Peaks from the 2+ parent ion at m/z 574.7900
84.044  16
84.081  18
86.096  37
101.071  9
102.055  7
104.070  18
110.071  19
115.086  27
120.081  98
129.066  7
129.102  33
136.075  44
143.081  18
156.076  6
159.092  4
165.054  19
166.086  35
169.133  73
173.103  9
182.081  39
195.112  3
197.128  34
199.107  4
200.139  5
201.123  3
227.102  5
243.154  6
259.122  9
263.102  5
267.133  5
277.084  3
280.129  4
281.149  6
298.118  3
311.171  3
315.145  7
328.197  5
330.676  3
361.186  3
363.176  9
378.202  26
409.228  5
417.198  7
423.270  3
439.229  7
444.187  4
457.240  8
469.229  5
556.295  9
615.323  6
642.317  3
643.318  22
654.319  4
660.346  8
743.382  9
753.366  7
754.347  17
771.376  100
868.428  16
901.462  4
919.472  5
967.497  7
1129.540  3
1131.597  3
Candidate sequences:
1. KAQEWQPVY (prob. 99%)
Theoretical neutral mass: 1147.5662 Da
Precursor mass error: -0.7 ppm
Matched intensity: 41%
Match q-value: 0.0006
Species: Homo sapiens
Stretches of unproven order: K1-A2
Peak identities: [(84.044, "E-H2O immonium"), (84.081, "K-NH3 immonium"), (101.071, "Q immonium"), (102.055, "E immonium"), (136.075, "Y immonium"), (159.092, "W immonium"), (182.081, "y1"), (200.139, "b2"), (281.149, "y2"), (311.171, "b3-NH3"), (328.197, "b3"), (378.202, "y3"), (439.229, "b4-H2O"), (444.187, "int. QEW"), (457.240, "b4"), (615.323, "a5"), (643.318, "b5"), (743.382, "a6"), (753.366, "b6-H2O"), (754.347, "b6-NH3"), (771.376, "b6"), (868.428, "b7"), (967.497, "b8")]

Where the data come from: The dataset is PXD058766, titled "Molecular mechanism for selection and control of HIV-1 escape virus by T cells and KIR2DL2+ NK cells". Organisms in this study: Homo sapiens and Human immunodeficiency virus 1. Recorded for this sample: strain: CD4.221-C*12:02; material: B lymphoblastoid cells; treatment: HIV-1 NL4-3 infection; genotype: virus wild type; time: 3 days post infection; extract: HLA class I peptides (W6/32 immunoprecipitation); fraction: odd fraction pool. Take into account that no protease digestion was applied to these peptides. The data come from Q Exactive HF.